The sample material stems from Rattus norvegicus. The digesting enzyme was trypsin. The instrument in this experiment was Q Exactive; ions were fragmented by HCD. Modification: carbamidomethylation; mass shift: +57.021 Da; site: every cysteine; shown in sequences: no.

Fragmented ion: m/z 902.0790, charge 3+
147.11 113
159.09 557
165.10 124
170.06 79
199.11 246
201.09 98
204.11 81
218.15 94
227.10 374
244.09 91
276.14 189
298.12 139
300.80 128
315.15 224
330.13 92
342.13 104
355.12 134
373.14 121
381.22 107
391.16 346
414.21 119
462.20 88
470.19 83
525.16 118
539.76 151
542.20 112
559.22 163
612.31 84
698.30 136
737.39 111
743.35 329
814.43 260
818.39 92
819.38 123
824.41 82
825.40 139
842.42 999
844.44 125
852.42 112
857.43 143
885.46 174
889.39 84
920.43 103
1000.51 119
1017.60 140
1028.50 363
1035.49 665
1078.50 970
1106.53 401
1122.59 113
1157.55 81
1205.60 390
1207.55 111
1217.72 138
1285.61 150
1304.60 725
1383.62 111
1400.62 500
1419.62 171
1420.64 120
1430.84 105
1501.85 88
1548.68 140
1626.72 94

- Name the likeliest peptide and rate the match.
  QREPTMVWQEDPEPEDENLYAK (firm)

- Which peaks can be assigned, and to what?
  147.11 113 y1
159.09 557 imm(W)
165.10 124 ?
170.06 79 ?
199.11 246 int. PT
201.09 98 ?
204.11 81 ?
218.15 94 y2
227.10 374 int. EP
244.09 91 int. EN
276.14 189 ?
298.12 139 ?
300.80 128 ?
315.15 224 int. WQ
330.13 92 ?
342.13 104 int. EDP
355.12 134 int. QED-H2O
373.14 121 int. QED
381.22 107 y3
391.16 346 ?
414.21 119 b3
462.20 88 ?
470.19 83 int. QEDP
525.16 118 ?
539.76 151 y9²⁺
542.20 112 ?
559.22 163 int. WQED
612.31 84 b5
698.30 136 int. PEDENL
737.39 111 y6
743.35 329 b6
814.43 260 a7
818.39 92 ?
819.38 123 ?
824.41 82 b7-H2O
825.40 139 b7-NH3
842.42 999 b7
844.44 125 ?
852.42 112 y7
857.43 143 ?
885.46 174 ?
889.39 84 ?
920.43 103 ?
1000.51 119 a8
1017.60 140 ?
1028.50 363 b8
1035.49 665 ?
1078.50 970 y9
1106.53 401 ?
1122.59 113 ?
1157.55 81 ?
1205.60 390 ?
1207.55 111 y10
1217.72 138 ?
1285.61 150 b10
1304.60 725 y11
1383.62 111 b11-NH3
1400.62 500 b11
1419.62 171 y12
1420.64 120 ?
1430.84 105 ?
1501.85 88 ?
1548.68 140 y13
1626.72 94 b13

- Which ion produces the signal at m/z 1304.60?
  That's y11 at m/z 1304.60, in other words the last 11 residues (PEPEDENLYAK), charge 1+.

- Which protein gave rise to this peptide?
  NADH dehydrogenase [ubiquinone] 1 beta subcomplex subunit 11, mitochondrial (Ndufb11, A6JZT7), residues 46 to 67.